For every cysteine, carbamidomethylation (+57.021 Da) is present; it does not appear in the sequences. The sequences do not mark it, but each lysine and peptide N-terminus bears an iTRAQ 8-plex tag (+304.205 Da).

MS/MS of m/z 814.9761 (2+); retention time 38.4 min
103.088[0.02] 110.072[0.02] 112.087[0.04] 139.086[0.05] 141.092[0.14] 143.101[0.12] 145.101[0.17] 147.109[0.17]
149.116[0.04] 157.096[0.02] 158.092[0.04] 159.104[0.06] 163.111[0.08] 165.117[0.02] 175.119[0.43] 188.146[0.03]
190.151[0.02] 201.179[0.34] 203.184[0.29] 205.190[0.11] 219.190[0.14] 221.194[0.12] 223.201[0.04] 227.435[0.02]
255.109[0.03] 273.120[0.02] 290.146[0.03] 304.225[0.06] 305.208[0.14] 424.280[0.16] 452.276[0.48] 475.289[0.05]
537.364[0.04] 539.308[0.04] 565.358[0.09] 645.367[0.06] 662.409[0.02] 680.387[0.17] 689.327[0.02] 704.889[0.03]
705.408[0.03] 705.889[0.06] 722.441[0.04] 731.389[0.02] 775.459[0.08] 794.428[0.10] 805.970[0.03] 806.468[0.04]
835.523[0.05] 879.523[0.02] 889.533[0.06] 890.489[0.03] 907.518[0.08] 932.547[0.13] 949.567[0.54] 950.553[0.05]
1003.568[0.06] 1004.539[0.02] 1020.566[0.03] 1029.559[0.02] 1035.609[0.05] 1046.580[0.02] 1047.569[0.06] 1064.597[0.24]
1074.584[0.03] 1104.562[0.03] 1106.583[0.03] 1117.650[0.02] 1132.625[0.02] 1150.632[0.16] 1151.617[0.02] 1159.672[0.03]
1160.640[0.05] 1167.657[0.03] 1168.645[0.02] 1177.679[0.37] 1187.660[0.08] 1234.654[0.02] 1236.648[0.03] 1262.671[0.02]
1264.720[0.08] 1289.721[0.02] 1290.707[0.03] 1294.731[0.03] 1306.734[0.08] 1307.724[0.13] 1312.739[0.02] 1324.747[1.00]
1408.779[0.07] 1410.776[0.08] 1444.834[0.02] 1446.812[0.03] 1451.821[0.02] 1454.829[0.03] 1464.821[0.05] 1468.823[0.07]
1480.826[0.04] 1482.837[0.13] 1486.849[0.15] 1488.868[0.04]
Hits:
#1 FIDNLKDR | 99%
Mods: only the fixed ones | Formula: C59[13C]14H121N19[15N]2O20 | Theoretical neutral mass: 1627.9507 Da | Matched intensity: 41% | Bond coverage: 7 of 7 | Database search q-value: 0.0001 | Precursor neutral mass: 1627.938 Da | Residues whose order the peaks leave open: none
Marked peaks: immonium R-NH3 112.09; y1-NH3+ 158.09; y1+ 175.12; y2-NH3+ 273.12; y2+ 290.15; tag ion 305.21; a1+ 424.28; b1+ 452.28; y5++ 475.29; a2+ 537.36; b2+ 565.36; b3+ 680.39; y3-NH3+ 705.41; y3+ 722.44; int DNLK 775.46; b4+ 794.43; precursor-H2O++ 805.97; precursor-NH3++ 806.47; y4+ 835.52; a5+ 879.52; b5-NH3+ 890.49; b5+ 907.52; y5-NH3+ 932.55; y5+ 949.57; y6-H2O+ 1046.58; y6-NH3+ 1047.57; y6+ 1064.60; y7-H2O+ 1159.67; y7-NH3+ 1160.64; y7+ 1177.68; b7+ 1454.83

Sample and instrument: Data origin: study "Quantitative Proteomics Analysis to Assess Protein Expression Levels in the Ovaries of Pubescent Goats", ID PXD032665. Species of origin: Capra hircus. Protein digestion was performed with trypsin. Instrument for these spectra: Q Exactive HF.